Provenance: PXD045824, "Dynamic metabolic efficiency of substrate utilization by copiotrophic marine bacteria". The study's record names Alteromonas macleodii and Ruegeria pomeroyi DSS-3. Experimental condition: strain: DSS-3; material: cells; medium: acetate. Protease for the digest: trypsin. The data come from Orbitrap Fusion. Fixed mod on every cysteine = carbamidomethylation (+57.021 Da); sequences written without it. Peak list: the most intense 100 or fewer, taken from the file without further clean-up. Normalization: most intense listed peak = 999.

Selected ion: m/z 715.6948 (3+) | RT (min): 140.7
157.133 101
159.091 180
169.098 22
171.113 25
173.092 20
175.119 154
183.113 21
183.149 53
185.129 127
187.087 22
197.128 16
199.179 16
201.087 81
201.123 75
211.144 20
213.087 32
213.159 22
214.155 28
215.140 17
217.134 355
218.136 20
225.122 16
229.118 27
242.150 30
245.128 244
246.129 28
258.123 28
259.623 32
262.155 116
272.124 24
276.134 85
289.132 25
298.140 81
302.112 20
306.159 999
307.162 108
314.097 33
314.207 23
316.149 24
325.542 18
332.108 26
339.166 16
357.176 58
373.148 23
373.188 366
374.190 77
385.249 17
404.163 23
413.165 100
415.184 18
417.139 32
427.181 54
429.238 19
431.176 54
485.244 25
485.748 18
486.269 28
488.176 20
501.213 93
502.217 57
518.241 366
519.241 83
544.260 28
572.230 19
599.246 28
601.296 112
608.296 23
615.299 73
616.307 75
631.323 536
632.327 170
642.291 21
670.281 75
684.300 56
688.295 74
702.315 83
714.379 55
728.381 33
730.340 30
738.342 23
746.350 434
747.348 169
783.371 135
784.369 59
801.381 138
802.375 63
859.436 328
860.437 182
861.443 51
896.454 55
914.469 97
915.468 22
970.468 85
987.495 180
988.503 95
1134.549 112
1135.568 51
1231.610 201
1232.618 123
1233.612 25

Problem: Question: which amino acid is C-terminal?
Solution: Arginine, i.e. R.

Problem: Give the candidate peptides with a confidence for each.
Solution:
* IAWDDTVLPFQLDLPDMR (0.99)

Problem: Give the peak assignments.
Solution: 175.119 -> y1 +R, 306.159 -> y2 +M, 518.241 -> y4 +PD, 259.623 -> y4^2, 631.323 -> y5 +L, 746.350 -> y6 +D, 859.436 -> y7 +L, 987.495 -> y8 +Q, 1134.549 -> y9 +F, 1231.610 -> y10 +P, 616.307 -> y10^2, 185.129 -> b2 +IA, 702.315 -> b6, 801.381 -> b7 +V, 914.469 -> b8 +L, 289.132 -> y2-NH3, 404.163 -> y3-NH3, 501.213 -> y4-NH3, 970.468 -> y8-NH3, 485.244 -> y8-H2O^2, 684.300 -> b6-H2O, 783.371 -> b7-H2O, 896.454 -> b8-H2O, 157.133 -> a2, 183.113 -> int. TV-H2O, 183.149 -> int. LP-CO, 201.123 -> int. TV, 211.144 -> int. LP, 213.087 -> int. PD, 213.159 -> int. VL, 214.155 -> int. QL-CO, 217.134 -> int. PF-CO, 229.118 -> int. LD, 242.150 -> int. QL, 245.128 -> int. PF, 258.123 -> int. AW, 276.134 -> int. FQ, 298.140 -> int. DTV-H2O, 302.112 -> int. WD, 314.097 -> int. DDT-H2O, 314.207 -> int. TVL, 316.149 -> int. DTV, 332.108 -> int. DDT, 357.176 -> int. QLD, 373.148 -> int. AWD, 373.188 -> int. PFQ, 417.139 -> int. WDD, 429.238 -> int. DTVL, 431.176 -> int. DDTV, 486.269 -> int. LPFQ, 488.176 -> int. AWDD, 601.296 -> int. PFQLD, 714.379 -> int. PFQLDL, 159.091 -> W immonium, 218.136 -> int. PF-CO iso1, 246.129 -> int. PF iso1, 307.162 -> y2 iso1, 374.190 -> int. PFQ iso1, 485.748 -> y8-H2O^2 iso1, 502.217 -> y4-NH3 iso1, 519.241 -> y4 iso1, 632.327 -> y5 iso1, 747.348 -> y6 iso1, 784.369 -> b7-H2O iso1, 860.437 -> y7 iso1, 861.443 -> y7 iso2, 915.468 -> b8 iso1, 988.503 -> y8 iso1, 1232.618 -> y10 iso1, 1233.612 -> y10 iso2

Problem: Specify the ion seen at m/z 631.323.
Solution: Peak m/z 631.323 -> y5: the last 5 residues (LPDMR), charge 1+.